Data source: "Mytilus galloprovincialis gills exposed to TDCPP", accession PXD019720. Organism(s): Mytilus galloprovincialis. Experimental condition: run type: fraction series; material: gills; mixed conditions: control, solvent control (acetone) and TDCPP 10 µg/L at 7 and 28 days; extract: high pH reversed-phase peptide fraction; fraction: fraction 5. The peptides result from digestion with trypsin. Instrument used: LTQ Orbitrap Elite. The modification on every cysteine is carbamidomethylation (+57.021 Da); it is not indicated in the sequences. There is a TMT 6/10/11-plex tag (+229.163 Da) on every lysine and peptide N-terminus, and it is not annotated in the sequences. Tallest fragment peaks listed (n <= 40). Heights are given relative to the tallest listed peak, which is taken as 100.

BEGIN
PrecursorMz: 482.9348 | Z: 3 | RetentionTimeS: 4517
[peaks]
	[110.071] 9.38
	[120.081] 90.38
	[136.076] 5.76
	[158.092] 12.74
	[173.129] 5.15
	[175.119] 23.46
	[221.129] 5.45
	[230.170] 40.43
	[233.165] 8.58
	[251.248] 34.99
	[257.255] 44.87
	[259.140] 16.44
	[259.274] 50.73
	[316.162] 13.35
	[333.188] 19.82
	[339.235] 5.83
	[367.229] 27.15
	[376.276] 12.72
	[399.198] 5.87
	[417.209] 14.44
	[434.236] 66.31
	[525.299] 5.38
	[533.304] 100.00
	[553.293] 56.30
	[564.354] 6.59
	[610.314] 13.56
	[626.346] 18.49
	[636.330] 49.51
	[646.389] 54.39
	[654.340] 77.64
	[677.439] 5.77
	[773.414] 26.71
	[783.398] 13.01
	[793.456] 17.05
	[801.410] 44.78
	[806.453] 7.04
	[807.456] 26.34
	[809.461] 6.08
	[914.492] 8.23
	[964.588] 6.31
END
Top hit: HDATFIVTGTR (99%)
Modifications: only the fixed ones; Calculated monoisotopic mass: 1445.7830 Da; Explained intensity: 77%; Bonds covered: 8 of 10; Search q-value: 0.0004; Protein's organism: Mytilus galloprovincialis; Neutral mass: 1445.783 Da; Residues the ladder does not order: D2-A3, G9-T10
Assignments: 110.07 is H immonium | 120.08 is F immonium | 158.09 is y1-NH3 | 175.12 is y1 | 230.17 is tag ion | 259.14 is y2-NH3 | 316.16 is y3-NH3 | 333.19 is y3 | 339.24 is a1 | 367.23 is b1 | 417.21 is y4-NH3 | 434.24 is y4 | 525.30 is a3 | 533.30 is y5 | 553.29 is b3 | 626.35 is a4 | 636.33 is b4-H2O | 646.39 is y6 | 654.34 is b4 | 773.41 is a5 | 783.40 is b5-H2O | 793.46 is y7 | 801.41 is b5 | 914.49 is b6